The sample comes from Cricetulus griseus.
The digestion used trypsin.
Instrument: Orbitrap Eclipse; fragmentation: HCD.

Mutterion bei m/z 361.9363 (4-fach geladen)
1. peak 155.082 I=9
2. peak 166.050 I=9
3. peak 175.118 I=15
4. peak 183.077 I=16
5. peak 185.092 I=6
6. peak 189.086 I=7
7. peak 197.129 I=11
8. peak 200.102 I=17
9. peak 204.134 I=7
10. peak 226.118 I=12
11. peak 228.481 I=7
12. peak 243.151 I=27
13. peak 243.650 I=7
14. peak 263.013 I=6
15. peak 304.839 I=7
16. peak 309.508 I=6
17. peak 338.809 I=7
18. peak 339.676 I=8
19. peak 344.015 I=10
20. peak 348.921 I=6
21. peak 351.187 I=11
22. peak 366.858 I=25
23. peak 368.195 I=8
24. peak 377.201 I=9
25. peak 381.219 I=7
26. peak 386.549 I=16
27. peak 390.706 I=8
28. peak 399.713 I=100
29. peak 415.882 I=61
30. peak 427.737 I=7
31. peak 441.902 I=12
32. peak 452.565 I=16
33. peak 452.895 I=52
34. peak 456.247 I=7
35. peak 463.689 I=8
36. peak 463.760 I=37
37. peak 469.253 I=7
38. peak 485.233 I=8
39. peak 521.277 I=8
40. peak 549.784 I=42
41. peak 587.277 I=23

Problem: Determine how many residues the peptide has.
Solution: Residue count: 13.

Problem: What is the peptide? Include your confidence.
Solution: AQFGDKPSEGRPR
P(correct): 99%

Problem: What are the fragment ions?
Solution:
  399.713 y7^2+
  415.882 y11^3+
  549.784 y10^2+
  463.760 y8^2+
  243.151 y4^2+
  366.858 y10^3+
  200.102 b2
  183.077 b2-NH3
  175.118 y1
  351.187 y6^2+
  521.277 y9^2+
  390.706 y7-H2O^2+
  185.092 internal PS
  309.508 y8^3+

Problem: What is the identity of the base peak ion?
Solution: Assignment for m/z 399.713: y7^2+, i.e. the last 7 residues (PSEGRPR), charge 2+.

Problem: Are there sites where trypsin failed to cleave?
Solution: None.